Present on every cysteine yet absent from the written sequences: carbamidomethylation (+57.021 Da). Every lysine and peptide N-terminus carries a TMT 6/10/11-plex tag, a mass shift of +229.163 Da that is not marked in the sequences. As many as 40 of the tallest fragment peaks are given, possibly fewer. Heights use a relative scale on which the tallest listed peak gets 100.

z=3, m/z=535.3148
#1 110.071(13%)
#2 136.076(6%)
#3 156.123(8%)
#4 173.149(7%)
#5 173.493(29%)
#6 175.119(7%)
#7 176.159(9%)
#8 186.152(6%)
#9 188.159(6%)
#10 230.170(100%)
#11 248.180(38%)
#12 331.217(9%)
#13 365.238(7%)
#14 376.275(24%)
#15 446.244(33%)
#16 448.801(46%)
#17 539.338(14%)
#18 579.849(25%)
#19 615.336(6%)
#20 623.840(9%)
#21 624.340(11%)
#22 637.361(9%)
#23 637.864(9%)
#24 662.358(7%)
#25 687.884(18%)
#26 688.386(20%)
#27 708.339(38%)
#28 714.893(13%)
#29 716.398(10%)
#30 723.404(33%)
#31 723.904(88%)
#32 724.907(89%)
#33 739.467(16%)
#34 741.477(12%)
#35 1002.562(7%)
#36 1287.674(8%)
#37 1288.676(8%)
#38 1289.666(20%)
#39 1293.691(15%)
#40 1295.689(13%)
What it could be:
1) TDFDKYK, probability 99%
Monoisotopic mass: 1602.9226 Da; Precursor error: -0.0 ppm; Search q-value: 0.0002; Neutral mass: 1602.923 Da
Ion assignments:
#1 110.071(13%) <unassigned>
#2 136.076(6%) <immonium Y>
#3 156.123(8%) <unassigned>
#4 173.149(7%) <unassigned>
#5 173.493(29%) <unassigned>
#6 175.119(7%) <unassigned>
#7 176.159(9%) <unassigned>
#8 186.152(6%) <unassigned>
#9 188.159(6%) <unassigned>
#10 230.170(100%) <whole tag>
#11 248.180(38%) <unassigned>
#12 331.217(9%) <b1>
#13 365.238(7%) <unassigned>
#14 376.275(24%) <y1>
#15 446.244(33%) <b2>
#16 448.801(46%) <y3++>
#17 539.338(14%) <y2>
#18 579.849(25%) <y5++>
#19 615.336(6%) <unassigned>
#20 623.840(9%) <unassigned>
#21 624.340(11%) <unassigned>
#22 637.361(9%) <y6++>
#23 637.864(9%) <y6++ M+1>
#24 662.358(7%) <unassigned>
#25 687.884(18%) <unassigned>
#26 688.386(20%) <unassigned>
#27 708.339(38%) <b4>
#28 714.893(13%) <unassigned>
#29 716.398(10%) <unassigned>
#30 723.404(33%) <unassigned>
#31 723.904(88%) <unassigned>
#32 724.907(89%) <unassigned>
#33 739.467(16%) <unassigned>
#34 741.477(12%) <unassigned>
#35 1002.562(7%) <unassigned>
#36 1287.674(8%) <unassigned>
#37 1288.676(8%) <unassigned>
#38 1289.666(20%) <unassigned>
#39 1293.691(15%) <unassigned>
#40 1295.689(13%) <unassigned>

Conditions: Organism: Sus scrofa domesticus. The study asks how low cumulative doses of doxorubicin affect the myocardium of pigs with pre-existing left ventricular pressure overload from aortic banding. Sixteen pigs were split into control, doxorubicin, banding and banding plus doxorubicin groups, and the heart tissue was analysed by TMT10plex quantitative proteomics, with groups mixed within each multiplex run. Experimental condition: strain: Large White; material: myocardial tissue. Digestion: trypsin. For these measurements the instrument was Orbitrap Fusion and fragmentation was done by HCD.